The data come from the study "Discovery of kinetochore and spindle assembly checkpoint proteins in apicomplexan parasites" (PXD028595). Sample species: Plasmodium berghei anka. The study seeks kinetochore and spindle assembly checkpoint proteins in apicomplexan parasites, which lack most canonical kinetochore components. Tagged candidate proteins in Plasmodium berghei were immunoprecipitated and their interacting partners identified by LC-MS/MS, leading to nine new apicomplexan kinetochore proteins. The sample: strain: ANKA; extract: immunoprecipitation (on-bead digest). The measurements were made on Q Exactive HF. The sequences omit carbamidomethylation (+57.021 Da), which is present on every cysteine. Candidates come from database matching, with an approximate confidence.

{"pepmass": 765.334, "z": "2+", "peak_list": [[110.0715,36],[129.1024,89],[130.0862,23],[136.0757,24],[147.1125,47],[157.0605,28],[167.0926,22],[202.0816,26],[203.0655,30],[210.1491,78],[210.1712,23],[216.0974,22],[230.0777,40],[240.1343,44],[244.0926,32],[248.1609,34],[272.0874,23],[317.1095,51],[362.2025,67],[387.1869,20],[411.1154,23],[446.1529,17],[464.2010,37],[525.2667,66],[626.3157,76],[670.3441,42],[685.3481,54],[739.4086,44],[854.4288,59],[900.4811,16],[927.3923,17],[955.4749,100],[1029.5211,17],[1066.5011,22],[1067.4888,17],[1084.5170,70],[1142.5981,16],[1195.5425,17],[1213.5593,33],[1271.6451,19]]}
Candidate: SN[Deamidated]NEETDLTYNTK
Confidence: 80%
Other possibilities: SNN[Deamidated]EETDLTYNTK, 20%
The site of the modification is ambiguous.
Precursor neutral mass: 1528.653 Da
Ions assigned (first sequence): {"y1": 147.1125, "y2": 248.1609, "y3": 362.2025, "y4": 525.2667, "y5": 626.3157, "y7": 854.4288, "y8": 955.4749, "y9": 1084.5170, "y10": 1213.5593, "b2": 203.0655, "b3": 317.1095, "b4": 446.1529, "y1-H2O": 129.1024, "y1-NH3": 130.0862, "y9-H2O": 1066.5011, "y9-NH3": 1067.4888, "y10-H2O": 1195.5425, "internal N[Deamidated]N-CO": 202.0816, "internal NT": 216.0974, "internal N[Deamidated]N": 230.0777, "internal NE": 244.0926, "immonium Y": 136.0757}